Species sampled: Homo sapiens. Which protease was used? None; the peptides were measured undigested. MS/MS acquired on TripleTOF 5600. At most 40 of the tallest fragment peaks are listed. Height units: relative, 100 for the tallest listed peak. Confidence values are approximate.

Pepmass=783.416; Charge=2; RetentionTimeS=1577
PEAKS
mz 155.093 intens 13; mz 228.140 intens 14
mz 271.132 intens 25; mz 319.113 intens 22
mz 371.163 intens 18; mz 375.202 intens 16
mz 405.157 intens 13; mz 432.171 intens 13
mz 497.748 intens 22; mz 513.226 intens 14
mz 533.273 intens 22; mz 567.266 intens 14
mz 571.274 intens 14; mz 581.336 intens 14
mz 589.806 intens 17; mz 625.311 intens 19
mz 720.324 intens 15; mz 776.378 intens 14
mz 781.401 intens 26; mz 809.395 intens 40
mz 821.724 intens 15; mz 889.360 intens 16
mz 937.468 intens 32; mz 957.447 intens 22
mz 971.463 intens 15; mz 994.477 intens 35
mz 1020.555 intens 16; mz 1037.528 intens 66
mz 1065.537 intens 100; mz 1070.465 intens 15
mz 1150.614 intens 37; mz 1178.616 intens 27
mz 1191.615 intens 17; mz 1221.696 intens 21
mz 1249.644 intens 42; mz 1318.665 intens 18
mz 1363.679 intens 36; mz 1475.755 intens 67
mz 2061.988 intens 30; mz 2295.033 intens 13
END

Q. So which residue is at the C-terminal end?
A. That is alanine (A).

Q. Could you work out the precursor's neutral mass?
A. Mass (neutral) 1564.817 Da, computed as (m/z − 1.00728) × 2.

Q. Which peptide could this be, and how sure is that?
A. RFASFEAQGALANIA (99%)

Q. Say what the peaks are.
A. {"1065.537": "b10", "1037.528": "a10", "1249.644": "b12", "809.395": "b7", "1150.614": "a11", "1363.679": "b13", "994.477": "b9", "937.468": "b8", "1178.616": "b11", "781.401": "a7", "497.748": "b9²⁺", "533.273": "b10²⁺", "625.311": "b12²⁺", "589.806": "b11²⁺", "1191.615": "y12", "375.202": "b3", "720.324": "b6-H2O", "228.140": "internal NI"}

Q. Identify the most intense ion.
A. m/z 1065.537 is identified as b10, representing the first 10 residues (RFASFEAQGA), charge 1+.

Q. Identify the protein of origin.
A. HLA class II histocompatibility antigen, DR alpha chain (HLA-DRA, P01903), residues 75 to 89.